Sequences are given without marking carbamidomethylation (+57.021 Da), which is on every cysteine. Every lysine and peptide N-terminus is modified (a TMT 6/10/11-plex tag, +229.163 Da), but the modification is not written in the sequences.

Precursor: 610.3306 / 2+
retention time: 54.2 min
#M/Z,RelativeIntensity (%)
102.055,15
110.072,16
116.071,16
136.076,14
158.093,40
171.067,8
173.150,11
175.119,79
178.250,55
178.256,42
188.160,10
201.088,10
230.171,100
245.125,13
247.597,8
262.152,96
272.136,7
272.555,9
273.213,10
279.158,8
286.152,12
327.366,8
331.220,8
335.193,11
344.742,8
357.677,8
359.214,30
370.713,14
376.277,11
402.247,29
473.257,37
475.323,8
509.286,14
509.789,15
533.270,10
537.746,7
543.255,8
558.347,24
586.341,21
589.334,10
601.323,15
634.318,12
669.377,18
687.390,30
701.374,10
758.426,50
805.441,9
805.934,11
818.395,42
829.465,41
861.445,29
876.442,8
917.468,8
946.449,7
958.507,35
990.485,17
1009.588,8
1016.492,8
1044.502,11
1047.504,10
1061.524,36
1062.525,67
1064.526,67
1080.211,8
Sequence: ENLTAAESR (99%)
PTMs: only the fixed ones | Elemental formula: C47[13C]4H87N14[15N]O19 | Precursor mass error: +4.9 ppm | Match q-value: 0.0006 | Protein's organism: Desulfitobacterium hafniense
Matched peaks: 102.055 (E immonium), 158.093 (y(1)-NH3), 175.119 (y(1)), 201.088 (int(AE)), 230.171 (whole tag), 245.125 (y(2)-NH3), 262.152 (y(2)), 331.220 (a(1)), 359.214 (b(1)), 473.257 (b(2)), 533.270 (y(5)), 558.347 (a(3)), 586.341 (b(3)), 601.323 (precursor-H2O++), 634.318 (y(6)), 669.377 (b(4)-H2O), 687.390 (b(4)), 758.426 (b(5)), 829.465 (b(6)), 861.445 (y(8)), 958.507 (b(7))

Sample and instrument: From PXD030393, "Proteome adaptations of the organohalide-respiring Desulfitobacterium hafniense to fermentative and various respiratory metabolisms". The sample originates from Desulfitobacterium hafniense DCB-2. Recorded for this sample: strain: DCB-2; material: cells; extract: OFF-Gel peptide fraction; fraction: 02. The digesting enzyme was trypsin. The instrument was Orbitrap Fusion Lumos, and the fragmentation method was HCD.